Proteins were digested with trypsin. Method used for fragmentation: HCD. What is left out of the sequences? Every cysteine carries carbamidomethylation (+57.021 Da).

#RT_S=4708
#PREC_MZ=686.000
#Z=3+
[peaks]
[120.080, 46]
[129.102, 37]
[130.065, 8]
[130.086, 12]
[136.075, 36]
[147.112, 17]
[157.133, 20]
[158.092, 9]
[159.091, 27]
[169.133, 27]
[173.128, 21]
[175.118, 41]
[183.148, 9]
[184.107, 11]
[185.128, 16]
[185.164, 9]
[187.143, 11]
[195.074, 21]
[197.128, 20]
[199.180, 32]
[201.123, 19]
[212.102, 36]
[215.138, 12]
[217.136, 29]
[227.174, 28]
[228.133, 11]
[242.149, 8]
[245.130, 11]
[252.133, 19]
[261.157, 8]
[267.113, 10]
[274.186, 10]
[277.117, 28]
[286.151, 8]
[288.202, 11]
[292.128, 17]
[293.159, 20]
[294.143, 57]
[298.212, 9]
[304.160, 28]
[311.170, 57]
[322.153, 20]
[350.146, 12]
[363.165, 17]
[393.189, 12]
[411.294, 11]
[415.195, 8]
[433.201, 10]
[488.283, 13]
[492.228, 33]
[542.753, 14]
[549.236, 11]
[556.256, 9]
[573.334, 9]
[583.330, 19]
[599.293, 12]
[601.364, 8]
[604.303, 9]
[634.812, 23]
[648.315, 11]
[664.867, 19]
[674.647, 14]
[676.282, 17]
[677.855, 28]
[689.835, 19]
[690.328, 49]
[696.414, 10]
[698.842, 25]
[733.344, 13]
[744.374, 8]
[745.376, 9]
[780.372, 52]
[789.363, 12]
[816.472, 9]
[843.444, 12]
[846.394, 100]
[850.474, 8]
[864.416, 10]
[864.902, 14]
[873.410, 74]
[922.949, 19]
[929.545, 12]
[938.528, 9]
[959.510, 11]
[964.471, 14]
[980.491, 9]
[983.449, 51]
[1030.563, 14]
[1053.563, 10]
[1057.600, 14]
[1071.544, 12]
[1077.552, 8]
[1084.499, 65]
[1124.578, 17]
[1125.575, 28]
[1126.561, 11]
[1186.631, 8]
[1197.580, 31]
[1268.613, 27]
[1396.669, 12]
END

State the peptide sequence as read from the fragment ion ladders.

The neutral mass is 2054.978 Da for the 3+ precursor at m/z 686.000.

y ladder, starting at 19.018 for water plus a proton, read from the C-terminus:
y1 175.118: +156.100 = R
y2 304.160: +129.042 = maybe E
y3 433.201: +129.041 = E
y5 676.282: +243.081 = a gap, perhaps D + Q, or E + N, or G + W
y6 789.363: +113.081 = L/I
y7 846.394: +57.031 = G
y8 983.449: +137.055 = H
y9 1084.499: +101.050 = T
y10 1197.580: +113.081 = L/I
y11 1268.613: +71.033 = A
y12 1396.669: +128.056 = Q
Gap from the last y ion to MH+: 659.32 = residues not identified by this step

Take a proton (1.007) as the start and read the b series from the N-terminus:
b2 212.102: +211.095 = a gap, perhaps N + P
b3 311.170: +99.068 = V

Joining the ladders at b 311.170 and y 1396.669: 349.15 = a gap, perhaps W + Y

Reading, N- to C-terminus: <gap 211.095>V<gap 349.15>QALTHGL<gap 243.081>E<gap 129.042>R (unresolved stretches are given as masses). Each L may be isoleucine.

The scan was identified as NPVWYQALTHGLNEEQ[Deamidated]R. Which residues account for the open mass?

The gap of 211.095 is NP, calculated 211.096.
The gap of 349.15 is WY, calculated 349.143.
The gap of 243.081 is NE, calculated 243.086.
The gap of 129.042 is Q[Deamidated], calculated 129.043.
Its calculated mass is 2054.981 Da, and the precursor gives 2054.978.

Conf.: 99%
Ions assigned:
136.08  imm. Y
157.13  internal AL-28
158.09  y1-17
159.09  imm. W
169.13  internal PV-28
175.12  y1
184.11  a2
185.13  internal AL
187.14  internal LT-28
195.07  b2-17
197.13  internal PV
212.10  b2
215.14  internal LT
228.13  internal LN
286.15  y2-18
292.13  internal YQ
293.16  b3-18
294.14  b3-17
304.16  y2
311.17  b3
322.15  internal WY-28
350.15  internal WY
363.17  internal YQA
415.20  y3-18
433.20  y3
492.23  y8^2
542.75  y9^2
599.29  y10^2
634.81  y11^2
676.28  y5
689.84  y12-18^2
690.33  y12-17^2
698.84  y12^2
780.37  y13^2
789.36  y6
846.39  y7
864.90  y14-17^2
873.41  y14^2
922.95  y15^2
983.45  y8
1084.50  y9
1197.58  y10
1268.61  y11
1396.67  y12